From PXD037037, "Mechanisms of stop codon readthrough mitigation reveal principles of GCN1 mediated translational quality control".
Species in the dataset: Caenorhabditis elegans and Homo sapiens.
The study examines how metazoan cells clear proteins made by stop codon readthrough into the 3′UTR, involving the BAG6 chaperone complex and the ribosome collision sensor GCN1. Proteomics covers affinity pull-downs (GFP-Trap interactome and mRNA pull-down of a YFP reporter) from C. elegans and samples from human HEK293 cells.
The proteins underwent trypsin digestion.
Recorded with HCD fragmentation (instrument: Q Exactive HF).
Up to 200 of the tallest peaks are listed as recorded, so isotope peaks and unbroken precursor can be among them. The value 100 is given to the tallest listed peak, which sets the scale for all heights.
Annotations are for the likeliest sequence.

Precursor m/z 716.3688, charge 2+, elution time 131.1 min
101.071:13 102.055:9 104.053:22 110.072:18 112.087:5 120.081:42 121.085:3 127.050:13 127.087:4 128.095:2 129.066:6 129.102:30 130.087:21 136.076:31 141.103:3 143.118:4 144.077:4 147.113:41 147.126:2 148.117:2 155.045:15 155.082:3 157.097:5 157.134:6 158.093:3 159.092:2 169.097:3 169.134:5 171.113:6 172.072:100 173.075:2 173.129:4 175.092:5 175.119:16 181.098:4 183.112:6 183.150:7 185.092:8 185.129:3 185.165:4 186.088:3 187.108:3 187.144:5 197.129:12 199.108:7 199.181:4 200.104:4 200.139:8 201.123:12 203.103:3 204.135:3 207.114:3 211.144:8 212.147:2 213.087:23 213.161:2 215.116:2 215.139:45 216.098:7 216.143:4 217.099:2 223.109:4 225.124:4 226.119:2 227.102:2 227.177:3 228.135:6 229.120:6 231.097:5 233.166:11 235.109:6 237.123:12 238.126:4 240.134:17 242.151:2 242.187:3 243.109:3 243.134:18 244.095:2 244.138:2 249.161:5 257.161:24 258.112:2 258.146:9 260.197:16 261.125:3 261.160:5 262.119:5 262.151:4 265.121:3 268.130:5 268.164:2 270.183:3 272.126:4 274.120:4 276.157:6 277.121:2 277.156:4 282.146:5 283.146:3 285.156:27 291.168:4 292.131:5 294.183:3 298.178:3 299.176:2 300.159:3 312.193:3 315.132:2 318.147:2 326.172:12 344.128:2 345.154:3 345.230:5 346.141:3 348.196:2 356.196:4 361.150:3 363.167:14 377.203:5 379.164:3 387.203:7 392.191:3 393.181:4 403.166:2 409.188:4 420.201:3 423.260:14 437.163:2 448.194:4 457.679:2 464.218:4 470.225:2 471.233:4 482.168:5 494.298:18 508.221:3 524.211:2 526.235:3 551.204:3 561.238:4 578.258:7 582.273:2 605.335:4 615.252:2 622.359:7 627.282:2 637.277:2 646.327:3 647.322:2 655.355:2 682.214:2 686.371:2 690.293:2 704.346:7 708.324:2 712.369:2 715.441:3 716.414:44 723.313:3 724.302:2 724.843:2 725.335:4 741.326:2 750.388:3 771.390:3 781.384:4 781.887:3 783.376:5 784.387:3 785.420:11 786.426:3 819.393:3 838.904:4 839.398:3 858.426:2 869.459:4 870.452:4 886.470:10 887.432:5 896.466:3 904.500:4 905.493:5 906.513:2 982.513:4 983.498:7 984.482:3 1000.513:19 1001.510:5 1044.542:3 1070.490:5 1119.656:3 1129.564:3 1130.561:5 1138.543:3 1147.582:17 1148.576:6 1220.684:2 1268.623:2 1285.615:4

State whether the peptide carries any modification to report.
Modifications to report: none.

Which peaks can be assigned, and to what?
b2: 172.07
imm. F: 120.08
y1: 147.11
imm. Y: 136.08
y1-H2O: 129.10
b3: 285.16
a3: 257.16
y1-NH3: 130.09
y8: 1000.51
y4: 494.30
y9: 1147.58
y2: 260.20
b2-NH3: 155.05
int. FNT: 363.17
y3: 423.26
imm. Q: 101.07
int. TY-CO: 237.12
y6: 785.42
int. IF-CO: 233.17
y7: 886.47
int. NI-CO: 200.14
y5: 622.36
int. NT: 216.10
y9 iso1: 1148.58
int. NI: 228.14
int. AY: 235.11
int. YQ: 292.13
int. FN: 262.12
y8 iso1: 1001.51
y9-NH3: 1130.56
int. IF: 261.16
b3-NH3: 268.13
int. YL-CO: 249.16
a2: 144.08
y5-NH3: 605.34
int. QA: 200.10
b11: 1285.62
int. YL: 277.16
int. TYQA: 464.22
int. TY-CO iso1: 238.13
imm. F iso1: 121.09
y6 iso1: 786.43
int. NTY: 379.16
int. TY: 265.12
y9-H2O: 1129.56
y2-H2O: 242.19
int. NTY-H2O: 361.15
int. FNT-H2O: 345.15
int. AY-CO: 207.11
int. NT iso1: 217.10
b6: 647.32
y1 iso1: 148.12
b2 iso1: 173.08

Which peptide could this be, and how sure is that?
GNIFNTYQAYLK (99%)

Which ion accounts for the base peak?
The peak at m/z 172.072 belongs to b2, i.e. the first 2 residues (GN), charge 1+.

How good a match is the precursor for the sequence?
Since the calculated m/z is 716.3670, the error works out to +2.5 ppm.

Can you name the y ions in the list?
y1, y2, y3, y4, y5, y6, y7, y8 and y9.